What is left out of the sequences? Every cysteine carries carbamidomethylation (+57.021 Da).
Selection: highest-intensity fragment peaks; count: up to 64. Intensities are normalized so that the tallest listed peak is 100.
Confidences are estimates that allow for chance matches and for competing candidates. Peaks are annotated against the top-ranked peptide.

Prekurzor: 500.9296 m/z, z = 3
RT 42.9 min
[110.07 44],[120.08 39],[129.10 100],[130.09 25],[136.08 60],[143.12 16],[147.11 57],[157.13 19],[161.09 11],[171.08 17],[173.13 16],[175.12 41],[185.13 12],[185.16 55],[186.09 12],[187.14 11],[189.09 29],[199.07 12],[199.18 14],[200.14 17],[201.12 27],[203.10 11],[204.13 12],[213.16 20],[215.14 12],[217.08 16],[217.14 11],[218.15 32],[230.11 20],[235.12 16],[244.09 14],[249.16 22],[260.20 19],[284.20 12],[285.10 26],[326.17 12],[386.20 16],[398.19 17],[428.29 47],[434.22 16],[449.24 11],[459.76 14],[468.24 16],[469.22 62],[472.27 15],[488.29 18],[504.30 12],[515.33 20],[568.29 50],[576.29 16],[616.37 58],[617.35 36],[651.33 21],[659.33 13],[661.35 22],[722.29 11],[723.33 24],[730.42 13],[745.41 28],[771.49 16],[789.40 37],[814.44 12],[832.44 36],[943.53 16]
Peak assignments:
147.11	y1+
218.15	y2+
428.29	y4+
515.33	y5+
616.37	y6+
745.41	y7+
832.44	y8+
285.10	b2+
398.19	b3+
469.22	b4+
235.12	b4++
568.29	b5+
129.10	y1-H2O+
130.09	y1-NH3+
200.14	y2-H2O+
201.12	y2-NH3+
249.16	y5-H2O++
814.44	y8-H2O+
504.30	b5-CH4SO+
651.33	b6-H2O+
326.17	b6-H2O++
284.20	LAV internal
110.07	immonium H
Suggested sequence: HM(+15.99)LAVTSETSPLAK [50%]; alternatively HM(+15.99)IAVTSETSPLAK [50%]
Precursor neutral mass: 1499.767 Da

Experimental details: The proteins were cleaved with trypsin.